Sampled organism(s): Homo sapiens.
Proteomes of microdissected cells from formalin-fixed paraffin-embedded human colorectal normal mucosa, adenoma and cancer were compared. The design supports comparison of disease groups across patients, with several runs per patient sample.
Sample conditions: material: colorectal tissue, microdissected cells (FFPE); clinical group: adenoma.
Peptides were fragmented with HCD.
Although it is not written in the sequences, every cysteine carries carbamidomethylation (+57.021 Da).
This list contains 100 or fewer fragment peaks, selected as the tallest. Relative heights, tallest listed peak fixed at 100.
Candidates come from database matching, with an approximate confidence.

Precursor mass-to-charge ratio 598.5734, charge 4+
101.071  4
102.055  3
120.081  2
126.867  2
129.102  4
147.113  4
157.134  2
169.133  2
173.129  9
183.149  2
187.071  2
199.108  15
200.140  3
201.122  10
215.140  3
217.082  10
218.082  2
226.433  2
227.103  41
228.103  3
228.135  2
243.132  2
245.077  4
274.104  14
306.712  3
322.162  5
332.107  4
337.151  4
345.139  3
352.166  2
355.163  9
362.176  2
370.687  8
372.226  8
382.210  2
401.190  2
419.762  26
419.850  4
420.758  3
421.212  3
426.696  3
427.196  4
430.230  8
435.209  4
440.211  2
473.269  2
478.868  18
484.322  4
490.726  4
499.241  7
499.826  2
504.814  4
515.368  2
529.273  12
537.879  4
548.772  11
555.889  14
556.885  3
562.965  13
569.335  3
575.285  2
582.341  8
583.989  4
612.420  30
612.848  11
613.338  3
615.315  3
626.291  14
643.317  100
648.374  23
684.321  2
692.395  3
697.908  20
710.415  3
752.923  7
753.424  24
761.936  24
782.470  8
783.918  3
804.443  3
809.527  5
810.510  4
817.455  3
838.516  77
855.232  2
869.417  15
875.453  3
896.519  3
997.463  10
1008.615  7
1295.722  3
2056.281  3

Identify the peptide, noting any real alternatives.
ARATENPEQVASEGLPEPVLRK
Reliability: almost certain, 99%

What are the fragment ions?
| m/z | ion |
|---|---|
| 101.071 | immonium Q |
| 102.055 | immonium E |
| 129.102 | y1-H2O |
| 147.113 | y1 |
| 187.071 | EG internal |
| 199.108 | PE-CO internal |
| 200.140 | y3-NH3(2+) |
| 217.082 | SE internal |
| 227.103 | PE internal |
| 228.135 | QV internal |
| 274.104 | SEG internal |
| 306.712 | y5(2+) |
| 322.162 | b6(2+) |
| 337.151 | PEQ-H2O internal |
| 345.139 | TEN internal |
| 355.163 | PEQ internal |
| 362.176 | b7-NH3(2+) |
| 370.687 | b7(2+) |
| 419.762 | y7(2+) |
| 426.696 | b8-NH3(2+) |
| 435.209 | b8(2+) |
| 490.726 | b9-NH3(2+) |
| 499.241 | b9(2+) |
| 504.814 | y9(2+) |
| 515.368 | y4 |
| 529.273 | b5 |
| 548.772 | b10(2+) |
| 569.335 | y10(2+) |
| 575.285 | b11-H2O(2+) |
| 612.420 | y5 |
| 612.848 | y11(2+) |
| 626.291 | b6-NH3 |
| 643.317 | b6 |
| 648.374 | y12(2+) |
| 697.908 | y13(2+) |
| 752.923 | y14-H2O(2+) |
| 753.424 | y14-NH3(2+) |
| 761.936 | y14(2+) |
| 817.455 | y15-H2O(2+) |
| 838.516 | y7 |
| 869.417 | b8 |
| 997.463 | b9 |
| 1008.615 | y9 |
| 1295.722 | y12 |

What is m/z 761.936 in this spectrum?
Peak m/z 761.936 -> y14(2+): the last 14 residues (QVASEGLPEPVLRK), charge 2+.

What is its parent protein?
Large ribosomal subunit protein uL4m (MRPL4, Q9BYD3), residues 29 to 50.

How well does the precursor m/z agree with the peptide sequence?
The calculated value is m/z 598.5711, and the resulting error is +3.8 ppm.

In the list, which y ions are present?
y1, y4, y5, y7, y9, y10, y11, y12, y13 and y14.